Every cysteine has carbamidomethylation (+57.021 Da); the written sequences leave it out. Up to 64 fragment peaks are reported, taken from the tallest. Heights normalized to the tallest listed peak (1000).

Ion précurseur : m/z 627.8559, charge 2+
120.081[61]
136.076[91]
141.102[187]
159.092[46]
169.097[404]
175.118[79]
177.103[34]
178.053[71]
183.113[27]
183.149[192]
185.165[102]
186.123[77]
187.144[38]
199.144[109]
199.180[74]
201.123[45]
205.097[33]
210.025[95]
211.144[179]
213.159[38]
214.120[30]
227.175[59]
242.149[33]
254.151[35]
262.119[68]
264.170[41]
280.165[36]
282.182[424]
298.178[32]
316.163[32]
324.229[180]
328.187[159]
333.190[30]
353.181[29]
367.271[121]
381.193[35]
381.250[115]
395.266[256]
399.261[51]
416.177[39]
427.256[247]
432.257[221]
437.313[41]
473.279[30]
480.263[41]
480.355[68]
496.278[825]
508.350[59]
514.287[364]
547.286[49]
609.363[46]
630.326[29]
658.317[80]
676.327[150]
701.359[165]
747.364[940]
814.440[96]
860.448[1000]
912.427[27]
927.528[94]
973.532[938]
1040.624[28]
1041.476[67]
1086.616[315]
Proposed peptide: APILIAT[Formyl]DVASR [90%]
Mass error: -0.6 ppm; Share of listed intensity explained: 66%; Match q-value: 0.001; Neutral mass: 1253.697 Da; Order taken from the database: A1-P2, A10-S11
Peak annotations: 860.448 y8, 747.364 y7, 973.532 y9, 282.182 b3, 169.097 b2, 1086.616 y10, 395.266 b4, 427.256 int(LIAT[Formyl]), 432.257 y4, 183.149 int(PI-CO), 141.102 a2, 324.229 int(PIL), 211.144 int(PI), 676.327 y6, 367.271 a4, 658.317 y6-H2O, 175.118 y1, 199.180 int(IL-CO), 480.355 a5, 508.350 b5, 227.175 int(IL), 547.286 y5, 437.313 int(PILI), 264.170 b3-H2O, 316.163 y3-NH3, 333.190 y3

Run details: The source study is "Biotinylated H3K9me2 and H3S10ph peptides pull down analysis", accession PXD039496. Species of origin: Mus musculus. Mouse spermatogonial stem cells were differentiated in vitro for 48 h by co-culture with testicular somatic cells, and lysates were used for pull-down with biotinylated histone H3 peptides. Unmodified H3, H3K9me2 and H3S10ph peptide baits (three replicates each) were compared to identify modification-specific binding proteins. Experimental condition: strain: EGFP-SSC cell line; material: spermatogonial stem cell lysate; treatment: H3K9me2 peptide bait; time: 48 h differentiation co-culture; extract: biotin-streptavidin peptide pull-down, on-bead digest. Proteins were digested with trypsin. For these measurements the instrument was Orbitrap Fusion Lumos. Charge deconvolution was applied to those fragments whose charge was readable.